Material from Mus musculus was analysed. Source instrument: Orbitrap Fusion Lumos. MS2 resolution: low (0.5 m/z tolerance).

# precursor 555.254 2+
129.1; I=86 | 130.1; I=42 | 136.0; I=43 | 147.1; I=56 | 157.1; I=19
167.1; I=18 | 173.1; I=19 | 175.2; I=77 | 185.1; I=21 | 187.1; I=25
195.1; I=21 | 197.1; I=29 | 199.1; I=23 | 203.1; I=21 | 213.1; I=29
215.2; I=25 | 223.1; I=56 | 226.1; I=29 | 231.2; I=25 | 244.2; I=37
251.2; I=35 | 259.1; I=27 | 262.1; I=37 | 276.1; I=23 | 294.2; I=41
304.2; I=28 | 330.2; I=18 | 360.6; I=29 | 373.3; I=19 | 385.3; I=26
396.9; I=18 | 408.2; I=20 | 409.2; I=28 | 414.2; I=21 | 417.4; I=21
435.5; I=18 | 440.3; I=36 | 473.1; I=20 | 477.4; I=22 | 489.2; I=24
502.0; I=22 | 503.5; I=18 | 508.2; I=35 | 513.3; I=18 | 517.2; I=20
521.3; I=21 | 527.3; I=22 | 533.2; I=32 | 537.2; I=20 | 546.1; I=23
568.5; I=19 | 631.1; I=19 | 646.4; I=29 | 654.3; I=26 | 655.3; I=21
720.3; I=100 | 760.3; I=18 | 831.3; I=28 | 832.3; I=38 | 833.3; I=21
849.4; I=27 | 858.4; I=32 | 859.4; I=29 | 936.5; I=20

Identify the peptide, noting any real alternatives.
EM[Oxidation]LQAQMDK
Assignment confidence: probable
Also possible: -

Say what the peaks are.
y6+ 720.3, y1-H2O+ 129.1, y1+ 147.1, y2+ 262.1, y6++ 360.6, b7-NH3+ 831.3, b2-H2O+ 259.1, y4+ 521.3, y7++ 417.4

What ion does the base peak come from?
For m/z 720.3, the assignment is y6+: the last 6 residues (QAQMDK), charge 1+.

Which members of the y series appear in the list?
y1, y2, y4, y6 and y7.

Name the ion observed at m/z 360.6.
The peak at m/z 360.6 comes from y6++, that is, the last 6 residues (QAQMDK), charge 2+.

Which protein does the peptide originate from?
Stalled ribosome sensor GCN1 (Gcn1, E9PVA8), residues 832 to 840.